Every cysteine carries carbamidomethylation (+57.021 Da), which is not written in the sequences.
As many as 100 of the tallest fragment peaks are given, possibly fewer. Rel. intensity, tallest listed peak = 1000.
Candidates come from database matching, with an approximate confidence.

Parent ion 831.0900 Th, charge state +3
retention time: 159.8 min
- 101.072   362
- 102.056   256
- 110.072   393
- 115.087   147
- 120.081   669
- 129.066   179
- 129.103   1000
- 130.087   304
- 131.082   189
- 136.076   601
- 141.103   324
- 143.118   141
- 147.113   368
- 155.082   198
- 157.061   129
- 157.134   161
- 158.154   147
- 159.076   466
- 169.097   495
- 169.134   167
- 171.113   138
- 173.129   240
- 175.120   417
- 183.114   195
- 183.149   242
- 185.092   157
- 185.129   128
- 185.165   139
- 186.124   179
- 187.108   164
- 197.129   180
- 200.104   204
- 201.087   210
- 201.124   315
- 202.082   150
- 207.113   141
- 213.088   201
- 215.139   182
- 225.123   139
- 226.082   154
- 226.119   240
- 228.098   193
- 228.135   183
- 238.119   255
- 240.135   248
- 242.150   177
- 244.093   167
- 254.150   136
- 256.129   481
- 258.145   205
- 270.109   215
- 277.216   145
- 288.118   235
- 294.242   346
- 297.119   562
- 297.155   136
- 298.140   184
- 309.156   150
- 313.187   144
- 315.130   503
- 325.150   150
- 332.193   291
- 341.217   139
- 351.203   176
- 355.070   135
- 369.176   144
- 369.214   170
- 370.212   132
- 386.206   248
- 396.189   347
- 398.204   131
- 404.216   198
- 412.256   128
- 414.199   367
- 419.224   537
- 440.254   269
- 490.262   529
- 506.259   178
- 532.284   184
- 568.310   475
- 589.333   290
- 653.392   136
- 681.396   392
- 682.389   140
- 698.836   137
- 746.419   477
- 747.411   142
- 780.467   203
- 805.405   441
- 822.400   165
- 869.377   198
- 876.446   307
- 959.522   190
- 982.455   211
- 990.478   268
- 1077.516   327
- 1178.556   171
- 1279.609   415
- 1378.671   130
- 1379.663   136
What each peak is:
129.103 → y1-H2O
419.224 → y4
490.262 → y5
315.130 → b4-H2O
256.129 → internal-PAS
159.076 → b2
805.405 → y8
1279.609 → y13
147.113 → y1
414.199 → b5-H2O
101.072 → Q immonium
1077.516 → y11
876.446 → y9
130.087 → y1-NH3
332.193 → y3
589.333 → y6
440.254 → internal-PASLA
990.478 → y10
102.056 → E immonium
238.119 → internal-PAS-H2O
288.118 → internal-ASE
270.109 → internal-ASE-H2O
258.145 → y2-NH3
228.098 → b3-H2O
131.082 → a2
1178.556 → y12
369.214 → internal-PASL
1379.663 → y14 isotope
1378.671 → y14
Candidate sequences:
  ASSSVPASLAQ(deam)LVTTSNASEVASGQK | 0.90
  ASSSVPASLAQLVTTSNASEVASGQK isolated at M+1 | 0.10
The 1 Da shift has two readings: isotope or deamidation.
PTMs: deamidation on Q11
Calculated monoisotopic mass: 2490.2449 Da
Precursor error: +1.3 ppm
Bonds covered: 13 of 25
Protein: Centrosomal protein of 120 kDa (CEP120, Q8N960)
Protein's organism: Homo sapiens
Observed mass: 2490.248 Da

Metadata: In terms of species, the sample is from Homo sapiens. Experimental condition: material: peripheral blood mononuclear cells; treatment: untreated control; extract: nuclear proteins; method: Q Exactive LC-MS/MS. Digestion enzyme: trypsin. Fragmentation | HCD.